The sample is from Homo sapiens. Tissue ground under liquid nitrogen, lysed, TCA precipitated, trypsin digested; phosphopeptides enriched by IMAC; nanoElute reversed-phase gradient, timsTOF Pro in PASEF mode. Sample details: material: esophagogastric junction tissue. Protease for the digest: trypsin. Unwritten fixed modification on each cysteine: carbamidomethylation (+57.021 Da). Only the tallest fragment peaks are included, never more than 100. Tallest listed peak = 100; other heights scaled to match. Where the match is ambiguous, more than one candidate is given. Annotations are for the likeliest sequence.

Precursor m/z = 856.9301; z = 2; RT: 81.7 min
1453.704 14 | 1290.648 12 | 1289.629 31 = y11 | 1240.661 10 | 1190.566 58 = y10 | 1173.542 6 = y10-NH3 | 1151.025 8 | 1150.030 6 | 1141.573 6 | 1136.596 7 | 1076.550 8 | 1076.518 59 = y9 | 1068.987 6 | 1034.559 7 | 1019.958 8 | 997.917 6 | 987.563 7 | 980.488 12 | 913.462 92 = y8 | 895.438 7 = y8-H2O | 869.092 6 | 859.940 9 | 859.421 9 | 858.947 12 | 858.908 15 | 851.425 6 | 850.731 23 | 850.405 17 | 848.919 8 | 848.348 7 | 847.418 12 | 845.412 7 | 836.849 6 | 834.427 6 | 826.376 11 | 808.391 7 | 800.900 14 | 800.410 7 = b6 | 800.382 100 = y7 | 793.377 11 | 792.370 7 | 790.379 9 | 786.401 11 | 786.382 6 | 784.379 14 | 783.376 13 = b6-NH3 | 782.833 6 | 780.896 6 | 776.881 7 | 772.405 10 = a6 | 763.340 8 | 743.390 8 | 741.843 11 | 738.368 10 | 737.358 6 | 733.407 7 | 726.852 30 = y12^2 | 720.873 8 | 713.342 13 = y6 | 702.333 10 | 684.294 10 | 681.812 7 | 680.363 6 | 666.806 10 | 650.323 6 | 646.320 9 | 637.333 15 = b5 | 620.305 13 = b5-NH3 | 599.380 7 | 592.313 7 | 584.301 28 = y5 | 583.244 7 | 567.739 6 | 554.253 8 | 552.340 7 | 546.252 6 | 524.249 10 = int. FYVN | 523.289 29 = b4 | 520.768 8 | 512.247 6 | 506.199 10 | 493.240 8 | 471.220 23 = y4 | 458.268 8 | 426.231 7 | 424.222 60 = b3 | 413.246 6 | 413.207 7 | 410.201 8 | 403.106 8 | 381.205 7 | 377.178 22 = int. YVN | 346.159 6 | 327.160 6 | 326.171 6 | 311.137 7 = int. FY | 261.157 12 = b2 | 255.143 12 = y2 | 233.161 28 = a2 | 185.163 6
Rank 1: IFYVNYLSELSEHV
Est. probability: 99%
Not ruled out: none
PTMs: none; Formula: C81H117N17O24; Calculated monoisotopic mass: 1711.8457 Da; Precursor error: -0.1 ppm; Matched intensity: 52%; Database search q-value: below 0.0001; Protein: Rho GTPase-activating protein 1 (ARHGAP1, Q07960); Taxon: Homo sapiens; Measured neutral mass: 1711.846 Da; Termini: one end was not made by the enzyme; Order not fixed by the main ion series: I1-F2, S11-E12, H13-V14